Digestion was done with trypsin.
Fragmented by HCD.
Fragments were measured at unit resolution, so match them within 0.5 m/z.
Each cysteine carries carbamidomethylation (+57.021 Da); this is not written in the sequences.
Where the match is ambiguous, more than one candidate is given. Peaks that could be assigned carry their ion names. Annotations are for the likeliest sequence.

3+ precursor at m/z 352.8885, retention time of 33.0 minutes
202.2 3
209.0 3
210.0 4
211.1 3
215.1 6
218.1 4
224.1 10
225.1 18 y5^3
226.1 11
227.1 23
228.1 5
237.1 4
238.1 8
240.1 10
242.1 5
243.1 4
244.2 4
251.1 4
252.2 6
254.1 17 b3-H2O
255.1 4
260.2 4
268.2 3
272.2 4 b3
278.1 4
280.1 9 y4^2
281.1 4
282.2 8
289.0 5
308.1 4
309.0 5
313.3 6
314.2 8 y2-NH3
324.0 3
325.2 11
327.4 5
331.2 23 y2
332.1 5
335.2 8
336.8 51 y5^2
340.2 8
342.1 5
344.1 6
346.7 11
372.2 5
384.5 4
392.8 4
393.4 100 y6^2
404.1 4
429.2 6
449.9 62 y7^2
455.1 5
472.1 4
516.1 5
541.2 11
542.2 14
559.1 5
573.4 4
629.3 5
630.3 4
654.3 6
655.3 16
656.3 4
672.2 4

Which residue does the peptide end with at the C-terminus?
Arginine (R)

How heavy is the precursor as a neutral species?
Neutral mass = 3 × (m/z − 1.00728) = 1055.644 Da.

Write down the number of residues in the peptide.
Peptide length = 9 residues.

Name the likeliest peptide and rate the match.
- GTIIILDRR, probability 99%

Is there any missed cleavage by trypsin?
Yes: after R8 (1 in all).

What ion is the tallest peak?
m/z 393.4 is labelled y6^2, which refers to the last 6 residues (IILDRR), charge 2+.

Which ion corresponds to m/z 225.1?
The ion y5^3 accounts for m/z 225.1: the last 5 residues (ILDRR), charge 3+.